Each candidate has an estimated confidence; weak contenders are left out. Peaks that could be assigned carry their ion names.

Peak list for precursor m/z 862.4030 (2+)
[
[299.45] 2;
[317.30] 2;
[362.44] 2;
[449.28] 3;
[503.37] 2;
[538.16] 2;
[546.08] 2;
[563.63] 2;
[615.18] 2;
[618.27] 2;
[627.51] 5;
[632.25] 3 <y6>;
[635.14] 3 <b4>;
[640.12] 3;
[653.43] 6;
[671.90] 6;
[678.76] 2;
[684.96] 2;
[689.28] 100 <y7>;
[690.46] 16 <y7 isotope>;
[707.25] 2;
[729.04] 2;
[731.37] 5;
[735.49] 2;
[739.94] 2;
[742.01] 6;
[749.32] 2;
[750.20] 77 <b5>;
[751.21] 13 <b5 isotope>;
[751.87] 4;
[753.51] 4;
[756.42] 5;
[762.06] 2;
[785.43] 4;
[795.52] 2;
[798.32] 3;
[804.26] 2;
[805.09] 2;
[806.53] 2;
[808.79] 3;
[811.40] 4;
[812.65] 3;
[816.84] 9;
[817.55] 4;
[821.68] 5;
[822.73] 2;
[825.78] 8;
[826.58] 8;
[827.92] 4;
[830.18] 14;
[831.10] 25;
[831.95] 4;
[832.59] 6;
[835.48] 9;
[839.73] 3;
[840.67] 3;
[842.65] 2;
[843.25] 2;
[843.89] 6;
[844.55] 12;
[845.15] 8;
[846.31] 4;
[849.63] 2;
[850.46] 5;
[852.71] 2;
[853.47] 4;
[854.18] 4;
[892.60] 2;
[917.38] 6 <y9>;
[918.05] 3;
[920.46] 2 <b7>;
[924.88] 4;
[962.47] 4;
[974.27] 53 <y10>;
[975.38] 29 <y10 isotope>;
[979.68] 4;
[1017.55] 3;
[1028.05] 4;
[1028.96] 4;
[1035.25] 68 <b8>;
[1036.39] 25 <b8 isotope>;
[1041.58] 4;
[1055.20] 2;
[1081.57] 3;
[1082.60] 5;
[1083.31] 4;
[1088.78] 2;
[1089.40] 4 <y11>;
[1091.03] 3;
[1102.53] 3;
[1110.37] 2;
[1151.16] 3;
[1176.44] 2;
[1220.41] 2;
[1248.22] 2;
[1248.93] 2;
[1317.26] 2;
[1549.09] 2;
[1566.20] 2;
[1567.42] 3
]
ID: [TMT6plex]-C[Carbamidomethyl]SSADGLDGPTMGAR
Certainty: very likely
Mods: a TMT 6/10/11-plex tag on the N-terminus and carbamidomethylation on C1 | Formula: C65[13C]4H115N20[15N]O26S2 | Calculated monoisotopic mass: 1722.7868 Da | Precursor mass error: +2.7 ppm | Share of listed intensity explained: 54% | Bonds covered: 6 of 14 | Protein: Disks large-associated protein 3 (Dlgap3, Q6PFD5) | Residues: 577-591 | Taxon: Mus musculus | Observed mass: 1722.791 Da

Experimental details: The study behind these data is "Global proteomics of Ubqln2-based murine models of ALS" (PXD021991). The study covers Homo sapiens and Mus musculus. The digesting enzyme was trypsin. Peptide fragmentation: CID. Expect fragment mass errors of up to 0.5 m/z.